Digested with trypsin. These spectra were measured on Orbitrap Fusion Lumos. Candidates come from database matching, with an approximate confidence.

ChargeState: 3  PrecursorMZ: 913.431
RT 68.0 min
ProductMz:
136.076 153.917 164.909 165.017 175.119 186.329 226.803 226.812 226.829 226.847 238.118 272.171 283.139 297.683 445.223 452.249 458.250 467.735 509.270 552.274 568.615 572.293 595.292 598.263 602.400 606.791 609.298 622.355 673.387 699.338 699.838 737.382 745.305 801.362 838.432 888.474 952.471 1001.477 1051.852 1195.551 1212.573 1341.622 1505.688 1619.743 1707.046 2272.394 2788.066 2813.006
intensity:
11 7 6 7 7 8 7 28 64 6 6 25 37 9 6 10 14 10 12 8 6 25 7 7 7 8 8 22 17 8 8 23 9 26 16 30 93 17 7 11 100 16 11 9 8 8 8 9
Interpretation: [+304.2071]-M[+15.9949]GIDTNPANYEPNSINDNWPR, near certain
Modifications: a TMTpro tag on the N-terminus and oxidation on M1 | Explained intensity: 64% | Neutral mass: 2737.271 Da | Residues the ladder does not order: P7-Y10, P12-N13, S14-I15, N16-D17
Annotated peaks: 136.076 imm Y, 175.119 y1+, 272.171 y2+, 283.139 internal NPA, 452.249 b1+, 458.250 y3+, 509.270 b2+, 572.293 y4+, 606.791 y10++, 622.355 b3+, 673.387 b4-CH4SO+, 737.382 b4+, 801.362 y6+, 838.432 b5+, 888.474 b6-CH4SO+, 952.471 b6+, 1001.477 y8+, 1195.551 y10-NH3+, 1212.573 y10+, 1341.622 y11+